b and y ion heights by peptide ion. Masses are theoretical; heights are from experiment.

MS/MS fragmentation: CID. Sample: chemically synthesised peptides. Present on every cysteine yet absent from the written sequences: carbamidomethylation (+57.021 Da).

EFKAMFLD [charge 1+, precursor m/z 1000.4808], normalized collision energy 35
405.213 Th, 4 b3
476.250 Th, 10 b4
596.275 Th, 3 y5
607.291 Th, 25 b5
724.370 Th, 23 y6
754.359 Th, 54 b6
867.443 Th, 100 b7
871.438 Th, 18 y7

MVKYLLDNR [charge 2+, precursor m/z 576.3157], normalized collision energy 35
175.119 Th, 2 y1
231.116 Th, 4 b2
289.162 Th, 66 y2
359.211 Th, 9 b3
404.189 Th, 14 y3
461.261 Th, 100 y7²⁺
489.260 Th, 1 b8²⁺
510.795 Th, 14 y8²⁺
517.273 Th, 31 y4
522.274 Th, 38 b4
630.357 Th, 61 y5
635.359 Th, 16 b5
748.443 Th, 11 b6
793.420 Th, 100 y6
863.470 Th, 64 b7
921.515 Th, 26 y7
977.512 Th, 2 b8
1020.584 Th, 3 y8

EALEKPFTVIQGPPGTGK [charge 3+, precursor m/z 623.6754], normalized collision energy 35
201.087 Th, 4 b2
204.134 Th, 1 y2
278.658 Th, 2 y6²⁺
307.169 Th, 2 y7²⁺
314.171 Th, 2 b3
362.203 Th, 15 y4
371.198 Th, 10 y8²⁺
427.740 Th, 17 y9²⁺
443.214 Th, 6 b4
459.256 Th, 3 y5
477.274 Th, 3 y10²⁺
508.277 Th, 17 b9²⁺
527.798 Th, 1 y11²⁺
556.309 Th, 100 y6
564.819 Th, 24 b10²⁺
571.309 Th, 6 b5
601.332 Th, 10 y12²⁺
613.330 Th, 78 y7
628.848 Th, 2 b11²⁺
649.859 Th, 4 y13²⁺
657.359 Th, 37 b12²⁺
705.885 Th, 2 b13²⁺
713.906 Th, 5 y14²⁺
741.389 Th, 46 y8
754.411 Th, 4 b14²⁺
778.428 Th, 4 y15²⁺
782.922 Th, 1 b15²⁺
815.430 Th, 4 b7
833.446 Th, 8 b16²⁺
834.970 Th, 7 y16²⁺
854.473 Th, 6 y9
861.957 Th, 1 b17²⁺
870.488 Th, 1 y17²⁺
916.477 Th, 2 b8
1015.546 Th, 19 b9
1128.630 Th, 6 b10

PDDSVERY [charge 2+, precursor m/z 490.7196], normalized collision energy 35
182.081 Th, 7 y1
213.087 Th, 32 b2
328.114 Th, 46 b3
338.182 Th, 22 y2
400.183 Th, 57 b7²⁺
415.146 Th, 18 b4
442.193 Th, 2 y7²⁺
467.225 Th, 57 y3
514.214 Th, 7 b5
566.293 Th, 33 y4
643.257 Th, 6 b6
653.325 Th, 48 y5
768.352 Th, 100 y6
799.358 Th, 5 b7
883.379 Th, 52 y7

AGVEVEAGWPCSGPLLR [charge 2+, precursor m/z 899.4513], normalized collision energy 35
288.203 Th, 4 y2
357.177 Th, 7 b4
401.287 Th, 1 y3
456.245 Th, 8 b5
498.340 Th, 20 y4
543.282 Th, 5 y9²⁺
555.361 Th, 26 y5
571.792 Th, 2 y10²⁺
585.288 Th, 14 b6
607.311 Th, 3 y11²⁺
642.393 Th, 28 y6
656.325 Th, 34 b7
671.832 Th, 11 y12²⁺
713.346 Th, 34 b8
721.366 Th, 7 y13²⁺
785.888 Th, 10 y14²⁺
802.424 Th, 13 y7
835.422 Th, 11 y15²⁺
863.933 Th, 10 y16²⁺
996.479 Th, 5 b10
1085.556 Th, 70 y9
1142.578 Th, 100 y10
1156.509 Th, 8 b11
1213.615 Th, 55 y11
1243.541 Th, 13 b12
1300.563 Th, 9 b13
1342.657 Th, 39 y12
1441.726 Th, 7 y13
1510.699 Th, 5 b15
1570.768 Th, 1 y14
1623.784 Th, 12 b16

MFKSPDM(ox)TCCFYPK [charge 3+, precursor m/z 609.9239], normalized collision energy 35
244.166 Th, 11 y2
279.116 Th, 8 b2
357.668 Th, 1 y5²⁺
407.229 Th, 8 y3
427.183 Th, 3 b7²⁺
437.683 Th, 4 y6²⁺
477.707 Th, 2 b8²⁺
488.207 Th, 4 y7²⁺
494.243 Th, 3 b4
554.297 Th, 4 y4
557.722 Th, 4 b9²⁺
561.724 Th, 4 y8²⁺
591.296 Th, 1 b5
667.764 Th, 5 y10²⁺
706.323 Th, 4 b6
711.271 Th, 14 b11²⁺
714.328 Th, 10 y5
775.328 Th, 91 y12²⁺
792.803 Th, 10 b12²⁺
841.330 Th, 9 b13²⁺
848.862 Th, 100 y13²⁺
853.358 Th, 2 b7
874.359 Th, 8 y6
954.406 Th, 1 b8
975.406 Th, 6 y7
1122.442 Th, 1 y8

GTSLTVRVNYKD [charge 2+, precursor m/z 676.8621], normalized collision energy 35
246.108 Th, 1 b3
359.193 Th, 2 b4
397.711 Th, 4 y6²⁺
425.203 Th, 2 y3
447.246 Th, 4 y7²⁺
460.240 Th, 5 b5
464.764 Th, 1 b9²⁺
497.769 Th, 17 y8²⁺
539.246 Th, 1 y4
546.296 Th, 3 b10²⁺
554.311 Th, 20 y9²⁺
559.309 Th, 6 b6
597.828 Th, 38 y10²⁺
638.314 Th, 6 y5
648.351 Th, 12 y11²⁺
794.416 Th, 100 y6
893.484 Th, 60 y7
994.532 Th, 66 y8
1107.616 Th, 6 y9
1194.648 Th, 2 y10